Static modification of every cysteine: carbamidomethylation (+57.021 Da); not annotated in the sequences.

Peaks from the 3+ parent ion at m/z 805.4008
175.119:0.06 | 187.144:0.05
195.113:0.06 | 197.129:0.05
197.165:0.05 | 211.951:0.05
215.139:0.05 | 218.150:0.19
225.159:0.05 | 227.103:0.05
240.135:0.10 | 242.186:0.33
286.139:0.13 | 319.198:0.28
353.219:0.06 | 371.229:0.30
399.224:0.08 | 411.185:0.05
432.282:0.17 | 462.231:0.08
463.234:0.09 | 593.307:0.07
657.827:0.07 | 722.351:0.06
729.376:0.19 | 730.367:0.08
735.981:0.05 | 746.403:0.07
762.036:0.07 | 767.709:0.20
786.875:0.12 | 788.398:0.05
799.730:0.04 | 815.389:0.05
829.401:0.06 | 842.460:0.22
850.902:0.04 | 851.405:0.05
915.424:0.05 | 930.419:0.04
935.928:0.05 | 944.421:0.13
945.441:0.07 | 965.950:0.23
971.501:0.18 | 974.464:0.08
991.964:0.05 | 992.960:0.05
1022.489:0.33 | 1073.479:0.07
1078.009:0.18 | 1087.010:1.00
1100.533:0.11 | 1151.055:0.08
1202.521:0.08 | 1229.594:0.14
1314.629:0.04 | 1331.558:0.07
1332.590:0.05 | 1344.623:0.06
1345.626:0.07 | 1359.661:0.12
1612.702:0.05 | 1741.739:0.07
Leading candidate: IKELTERAEDEEEIN(-nh3)AELTAK
Confidence: 0.70
Precursor neutral mass: 2413.181 Da
Marked peaks:
int(LT-CO)	187.144
int(LT-H2O)	197.129
int(LT)	215.139
y_2	218.150
b_2-NH3	225.159
b_2	242.186
y_3	319.198
b_3-H2O	353.219
b_3	371.229
int(EIN(-nh3)A)	411.185
y_4	432.282
b_10²⁺	593.307
b_11²⁺	657.827
b_12²⁺	722.351
y_7	729.376
y_20³⁺	767.709
b_13²⁺	786.875
parent-NH3³⁺	799.730
y_8	842.460
y_15²⁺	850.902
y_15²⁺ isotope	851.405
y_16²⁺	915.424
y_17²⁺	965.950
y_9	971.501
b_17²⁺	991.964
y_18²⁺	1022.489
y_19-H2O²⁺	1078.009
y_19²⁺	1087.010
y_20²⁺	1151.055
y_11	1229.594
y_12	1344.623
y_12 isotope	1345.626

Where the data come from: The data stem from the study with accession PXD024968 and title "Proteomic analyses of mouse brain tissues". Biological source: Mus musculus. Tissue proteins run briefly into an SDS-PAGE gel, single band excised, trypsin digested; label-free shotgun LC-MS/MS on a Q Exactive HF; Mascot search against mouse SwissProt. The enzyme used for digestion was trypsin. Data were collected with HCD fragmentation on Q Exactive HF.